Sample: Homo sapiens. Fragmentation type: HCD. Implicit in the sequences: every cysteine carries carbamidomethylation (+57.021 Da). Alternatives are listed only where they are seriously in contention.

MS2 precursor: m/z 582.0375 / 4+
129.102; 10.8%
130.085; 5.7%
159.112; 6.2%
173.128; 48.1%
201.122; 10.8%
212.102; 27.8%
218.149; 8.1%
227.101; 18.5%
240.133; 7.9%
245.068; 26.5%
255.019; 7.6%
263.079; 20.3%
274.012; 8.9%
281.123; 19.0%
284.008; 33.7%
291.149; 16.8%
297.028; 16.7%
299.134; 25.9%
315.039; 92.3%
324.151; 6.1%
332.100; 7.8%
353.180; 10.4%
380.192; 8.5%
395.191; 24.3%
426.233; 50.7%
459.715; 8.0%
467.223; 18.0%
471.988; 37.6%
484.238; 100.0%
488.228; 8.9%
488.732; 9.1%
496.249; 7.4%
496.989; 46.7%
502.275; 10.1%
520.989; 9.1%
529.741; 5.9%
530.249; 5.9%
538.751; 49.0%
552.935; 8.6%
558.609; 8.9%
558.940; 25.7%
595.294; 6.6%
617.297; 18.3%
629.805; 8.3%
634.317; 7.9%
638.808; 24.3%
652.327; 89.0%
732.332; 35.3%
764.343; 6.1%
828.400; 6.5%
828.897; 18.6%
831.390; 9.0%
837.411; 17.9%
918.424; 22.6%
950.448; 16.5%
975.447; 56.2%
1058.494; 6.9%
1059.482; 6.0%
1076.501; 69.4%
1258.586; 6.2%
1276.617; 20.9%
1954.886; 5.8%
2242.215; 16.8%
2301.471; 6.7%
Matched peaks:
b4: 484.238
b6: 652.327
y10: 1076.501
y9: 975.447
y10^2: 538.751
y6: 732.332
int. PN: 212.102
int. PNS: 299.134
y12^2: 638.808
int. PEPA: 395.191
y8: 918.424
y12: 1276.617
int. PNS-H2O: 281.123
y16-NH3^2: 828.897
int. EP: 227.101
y5: 617.297
b9-NH3^2: 467.223
y16^2: 837.411
b5^2: 291.149
b9: 950.448
y1-H2O: 129.102
y2-NH3: 201.122
y4: 502.275
y9^2 13C: 488.732
y7: 831.390
y16^3: 558.609
y9^2: 488.228
int. PAPN: 380.192
y12-H2O^2: 629.805
y2: 218.149
y8^2: 459.715
b2-H2O: 240.133
b6-H2O: 634.317
y10-H2O: 1058.494
y11^2: 595.294
y16-H2O^2: 828.400
y12-H2O: 1258.586
int. PEP: 324.151
y10-NH3: 1059.482
y10-H2O^2: 529.741
y1-NH3: 130.085
Proposed peptides:
- KEPEPAPNSVSITGSVDDHFAK (confidence 0.99)
Mods: none; Elemental formula: C101H157N27O36; Calculated monoisotopic mass: 2324.1285 Da; Precursor error: -3.2 ppm; Share of listed intensity explained: 63%; Cleavages seen: 14 of 21; From protein: Transcription cofactor vestigial-like protein 4 (VGLL4, Q14135); Taxon: Homo sapiens; Measured neutral mass: 2324.121 Da